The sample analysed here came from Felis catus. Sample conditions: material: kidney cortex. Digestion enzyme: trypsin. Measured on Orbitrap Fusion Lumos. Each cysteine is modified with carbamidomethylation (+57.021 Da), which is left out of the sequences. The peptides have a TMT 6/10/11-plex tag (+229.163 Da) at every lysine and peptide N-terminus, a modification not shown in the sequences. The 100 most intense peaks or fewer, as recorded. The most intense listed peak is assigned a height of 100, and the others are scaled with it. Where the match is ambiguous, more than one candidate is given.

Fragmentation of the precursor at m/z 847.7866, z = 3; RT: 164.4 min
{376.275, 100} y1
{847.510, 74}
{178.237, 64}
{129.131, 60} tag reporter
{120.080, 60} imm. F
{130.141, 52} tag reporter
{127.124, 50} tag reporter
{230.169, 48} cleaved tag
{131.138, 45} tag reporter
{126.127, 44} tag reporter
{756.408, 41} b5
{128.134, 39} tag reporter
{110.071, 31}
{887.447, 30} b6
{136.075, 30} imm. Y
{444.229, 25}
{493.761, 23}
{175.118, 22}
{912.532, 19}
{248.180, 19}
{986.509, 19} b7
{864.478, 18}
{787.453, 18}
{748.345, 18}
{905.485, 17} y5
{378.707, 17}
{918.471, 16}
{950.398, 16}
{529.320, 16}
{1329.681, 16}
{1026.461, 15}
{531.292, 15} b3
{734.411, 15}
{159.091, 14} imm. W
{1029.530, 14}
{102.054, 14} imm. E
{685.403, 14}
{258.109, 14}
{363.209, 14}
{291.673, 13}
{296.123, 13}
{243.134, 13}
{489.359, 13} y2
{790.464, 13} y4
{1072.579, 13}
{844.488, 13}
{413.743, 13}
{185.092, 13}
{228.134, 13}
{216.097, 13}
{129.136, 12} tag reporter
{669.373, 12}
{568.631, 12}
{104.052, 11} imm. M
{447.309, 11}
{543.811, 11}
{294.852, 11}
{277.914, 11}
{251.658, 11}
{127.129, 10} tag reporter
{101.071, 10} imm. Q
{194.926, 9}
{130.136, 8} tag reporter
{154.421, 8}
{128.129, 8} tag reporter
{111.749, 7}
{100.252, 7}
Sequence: ATEPQMVLFNLYDDWLK (almost certain)
Mods: only the fixed ones
Elemental formula: C113[13C]8H183N23[15N]2O32S
Monoisotopic mass: 2540.3391 Da
Precursor mass error: -0.4 ppm
Share of listed intensity explained: 51%
Cleavages seen: 8 of 16
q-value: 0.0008
Source protein: MPN domain-containing protein (PRPF8, A0ABI8AJX8)
Protein positions: 1944-1960